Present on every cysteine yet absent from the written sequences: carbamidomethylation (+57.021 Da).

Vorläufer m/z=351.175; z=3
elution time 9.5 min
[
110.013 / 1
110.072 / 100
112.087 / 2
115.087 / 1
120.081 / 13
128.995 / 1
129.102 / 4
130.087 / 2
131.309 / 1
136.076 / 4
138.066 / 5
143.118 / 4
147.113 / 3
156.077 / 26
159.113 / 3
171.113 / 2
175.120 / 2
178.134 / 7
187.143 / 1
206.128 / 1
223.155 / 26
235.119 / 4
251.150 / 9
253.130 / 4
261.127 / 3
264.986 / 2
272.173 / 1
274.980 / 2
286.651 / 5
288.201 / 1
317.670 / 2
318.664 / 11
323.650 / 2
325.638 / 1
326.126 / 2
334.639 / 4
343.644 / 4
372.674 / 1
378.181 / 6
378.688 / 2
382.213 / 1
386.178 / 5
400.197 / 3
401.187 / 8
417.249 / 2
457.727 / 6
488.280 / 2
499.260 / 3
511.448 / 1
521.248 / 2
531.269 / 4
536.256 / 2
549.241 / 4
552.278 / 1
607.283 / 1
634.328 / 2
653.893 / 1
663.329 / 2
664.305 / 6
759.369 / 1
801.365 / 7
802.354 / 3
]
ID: HIGGDRYPH (99%)
Molecular formula: C46H66N16O13
Matched intensity: 68%
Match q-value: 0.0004
From protein: Ribonuclease-like 3 (LOC106604501, A0A1S3RS25)
Residues: 107-115
Termini: one end was not made by the enzyme
Order not fixed by the main ion series: G4-D5
Assigned peaks: 110.072 is imm. H, 112.087 is imm. R-NH3, 136.076 is imm. Y, 138.066 is y(1)-H2O, 143.118 is int(IG-CO), 156.077 is y(1), 171.113 is int(IG), 223.155 is a(2), 235.119 is y(2)-H2O, 251.150 is b(2), 253.130 is y(2), 286.651 is y(4)++, 318.664 is b(6)++, 372.674 is y(6)++, 386.178 is int(GGDR), 400.197 is b(7)++, 401.187 is y(7)++, 457.727 is y(8)++, 801.365 is y(7)

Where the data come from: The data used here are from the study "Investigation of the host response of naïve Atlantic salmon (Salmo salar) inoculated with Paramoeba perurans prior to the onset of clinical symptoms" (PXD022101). The sample derives from Salmo salar. Experimental condition: material: blood serum. Digestion: trypsin. Fragmentation was carried out by HCD, with Q Exactive as the instrument.